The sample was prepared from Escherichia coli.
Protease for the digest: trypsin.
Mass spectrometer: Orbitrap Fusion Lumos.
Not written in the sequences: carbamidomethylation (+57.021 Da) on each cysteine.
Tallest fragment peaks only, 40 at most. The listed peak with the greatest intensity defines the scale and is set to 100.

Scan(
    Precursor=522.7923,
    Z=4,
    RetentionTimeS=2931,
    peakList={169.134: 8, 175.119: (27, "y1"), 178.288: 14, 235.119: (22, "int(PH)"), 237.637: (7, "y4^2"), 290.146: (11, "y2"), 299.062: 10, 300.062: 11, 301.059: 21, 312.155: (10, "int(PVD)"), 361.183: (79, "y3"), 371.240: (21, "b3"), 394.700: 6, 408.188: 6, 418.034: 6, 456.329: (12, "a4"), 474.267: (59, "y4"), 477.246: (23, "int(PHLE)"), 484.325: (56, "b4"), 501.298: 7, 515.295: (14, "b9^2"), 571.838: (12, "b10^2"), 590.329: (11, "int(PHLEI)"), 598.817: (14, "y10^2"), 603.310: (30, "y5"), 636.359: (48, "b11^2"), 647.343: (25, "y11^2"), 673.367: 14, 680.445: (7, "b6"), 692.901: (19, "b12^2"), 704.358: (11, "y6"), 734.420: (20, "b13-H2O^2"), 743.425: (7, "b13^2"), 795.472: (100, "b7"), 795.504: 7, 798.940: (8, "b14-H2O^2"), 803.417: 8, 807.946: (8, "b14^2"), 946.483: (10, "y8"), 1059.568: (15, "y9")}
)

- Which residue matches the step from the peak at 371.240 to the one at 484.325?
  Gap: 113.085 | Match: leucine or isoleucine (L/I) | Residue mass: 113.084

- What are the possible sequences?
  {"RITLPVDPHLEITEIADR": 0.99}

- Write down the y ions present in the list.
  y1, y2, y3, y4, y5, y6, y8, y9, y10 and y11.

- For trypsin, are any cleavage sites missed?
  The peptide has 1, after R1.

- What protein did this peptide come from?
  3-octaprenyl-4-hydroxybenzoate carboxy-lyase (ubiD, P58194), residues 24 to 41.

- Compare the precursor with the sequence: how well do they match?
  +1.2 ppm, based on a calculated m/z of 522.7917.